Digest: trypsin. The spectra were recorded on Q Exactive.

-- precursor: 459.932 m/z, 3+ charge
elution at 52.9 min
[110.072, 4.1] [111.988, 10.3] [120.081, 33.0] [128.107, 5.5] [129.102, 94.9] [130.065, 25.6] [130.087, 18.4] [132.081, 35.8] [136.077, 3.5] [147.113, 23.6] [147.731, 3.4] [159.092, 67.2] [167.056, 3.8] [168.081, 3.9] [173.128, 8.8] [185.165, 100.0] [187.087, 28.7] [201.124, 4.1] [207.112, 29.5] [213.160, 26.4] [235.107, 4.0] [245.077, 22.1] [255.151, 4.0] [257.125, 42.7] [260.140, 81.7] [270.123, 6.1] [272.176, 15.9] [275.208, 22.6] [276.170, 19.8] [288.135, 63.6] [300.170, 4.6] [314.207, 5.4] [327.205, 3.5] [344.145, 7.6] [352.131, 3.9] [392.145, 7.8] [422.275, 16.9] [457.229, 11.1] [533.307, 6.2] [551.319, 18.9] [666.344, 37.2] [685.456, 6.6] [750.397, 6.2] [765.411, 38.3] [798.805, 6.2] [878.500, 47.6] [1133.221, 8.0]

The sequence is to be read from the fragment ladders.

The precursor sits at m/z 459.932 with charge 3+, so the neutral mass is 1376.774 Da.

y ladder, starting at 19.018 for water plus a proton, read from the C-terminus:
y1 147.113: +128.095 = K
y2 275.208: +128.095 = K
y3 422.275: +147.067 = F
y4 551.319: +129.044 = E
y5 666.344: +115.025 = D
y6 765.411: +99.067 = V
y7 878.500: +113.089 = L/I
How far from the last y ion to MH+? 499.28 = unidentified residues

b ladder (N-terminus first), start = proton (1.007):
b2 213.160: +212.153 = maybe L/I + V; order not shown
b3 314.207: +101.047 = T

Between the cleavages of b 314.207 and y 878.500, by the precursor mass: 186.08 = W

Partial sequence: [212.153]TWLVDEFKK. L = Leu or Ile.

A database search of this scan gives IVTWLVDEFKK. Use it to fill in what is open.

212.153: IV, 212.152 by calculation
Total: 1376.770 Da calculated, 1376.774 Da from the precursor.

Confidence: 99%
Assignments: 120.081 is immonium F, 129.102 is y1-H2O, 130.087 is y1-NH3, 147.113 is y1, 159.092 is immonium W, 173.128 is internal VT-CO, 185.165 is a2, 201.124 is internal VT, 213.160 is b2, 245.077 is internal DE, 260.140 is internal TW-CO, 270.123 is internal TW-H2O, 272.176 is internal WL-CO, 275.208 is y2, 276.170 is internal FK, 288.135 is internal TW, 300.170 is internal WL, 314.207 is b3, 344.145 is internal VDE, 392.145 is internal DEF, 422.275 is y3, 457.229 is internal LVDE, 533.307 is y4-H2O, 551.319 is y4, 666.344 is y5, 765.411 is y6, 878.500 is y7